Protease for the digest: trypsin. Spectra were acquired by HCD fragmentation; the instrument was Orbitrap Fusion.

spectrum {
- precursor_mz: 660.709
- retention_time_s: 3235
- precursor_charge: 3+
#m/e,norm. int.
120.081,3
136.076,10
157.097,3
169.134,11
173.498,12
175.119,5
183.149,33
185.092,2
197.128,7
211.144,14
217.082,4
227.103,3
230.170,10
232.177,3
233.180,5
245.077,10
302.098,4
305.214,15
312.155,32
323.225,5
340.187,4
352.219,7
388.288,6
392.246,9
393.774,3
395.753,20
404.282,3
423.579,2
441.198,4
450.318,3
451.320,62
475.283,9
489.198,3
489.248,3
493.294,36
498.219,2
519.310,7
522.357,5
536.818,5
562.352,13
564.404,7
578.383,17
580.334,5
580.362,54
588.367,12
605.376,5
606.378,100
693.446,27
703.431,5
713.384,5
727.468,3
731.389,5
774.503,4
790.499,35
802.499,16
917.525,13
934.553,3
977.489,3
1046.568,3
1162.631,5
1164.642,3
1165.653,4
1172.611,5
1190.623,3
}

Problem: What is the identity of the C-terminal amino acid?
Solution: That is lysine (K).

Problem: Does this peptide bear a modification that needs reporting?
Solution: Yes. Present: a TMTpro tag on the N-terminus and a TMTpro tag on K13.

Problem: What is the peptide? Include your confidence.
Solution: [TMTpro]-STLPVDEGSPLEK[TMTpro] [confident]

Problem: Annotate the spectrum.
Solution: y1 451.32 | y2 580.36 | y3 693.45 | y4 790.50 | y4²⁺ 395.75 | y6 934.55 | b1 392.25 | b2 493.29 | b3 606.38 | b4 703.43 | b5 802.50 | b6 917.53 | b7 1046.57 | b9 1190.62 | y2-H2O 562.35 | b2-H2O 475.28 | b3-H2O 588.37 | b9-H2O 1172.61 | a3 578.38 | a5 774.50 | a9 1162.63 | int. SP-CO 157.10 | int. PV-CO 169.13 | int. LP-CO 183.15 | int. SP 185.09 | int. PV 197.13 | int. LP 211.14 | int. DE-CO 217.08 | int. DE 245.08 | int. DEG 302.10 | int. PVD 312.16 | int. PLE 340.19 | int. PVDE 441.20 | int. PVDEG 498.22 | intact tag 305.21